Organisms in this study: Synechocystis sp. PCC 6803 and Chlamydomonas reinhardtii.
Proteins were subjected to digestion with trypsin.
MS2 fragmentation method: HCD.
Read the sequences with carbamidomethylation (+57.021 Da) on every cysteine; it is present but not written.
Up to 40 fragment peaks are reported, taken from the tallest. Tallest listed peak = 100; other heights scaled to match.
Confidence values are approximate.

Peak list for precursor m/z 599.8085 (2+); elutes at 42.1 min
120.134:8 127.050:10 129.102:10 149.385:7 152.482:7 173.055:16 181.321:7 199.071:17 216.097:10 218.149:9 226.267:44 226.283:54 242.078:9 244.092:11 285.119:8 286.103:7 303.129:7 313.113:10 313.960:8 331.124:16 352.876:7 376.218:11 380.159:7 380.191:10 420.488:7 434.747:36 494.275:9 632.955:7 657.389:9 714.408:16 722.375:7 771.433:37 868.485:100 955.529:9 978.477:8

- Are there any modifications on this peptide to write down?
  Yes. What should be reported: deamidation on N1.

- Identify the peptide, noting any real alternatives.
  1) N[Deamidated]GASPGGPAISAAK (98%)

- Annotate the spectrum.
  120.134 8 ?
127.050 10 ?
129.102 10 y1-H2O
149.385 7 ?
152.482 7 ?
173.055 16 b2
181.321 7 ?
199.071 17 ?
216.097 10 a3
218.149 9 y2
226.267 44 ?
226.283 54 ?
242.078 9 ?
244.092 11 b3
285.119 8 ?
286.103 7 ?
303.129 7 a4
313.113 10 b4-H2O
313.960 8 ?
331.124 16 b4
352.876 7 ?
376.218 11 y4
380.159 7 ?
380.191 10 internal PGGPA
420.488 7 ?
434.747 36 y10^2
494.275 9 ?
632.955 7 ?
657.389 9 y7
714.408 16 y8
722.375 7 ?
771.433 37 y9
868.485 100 y10
955.529 9 ?
978.477 8 ?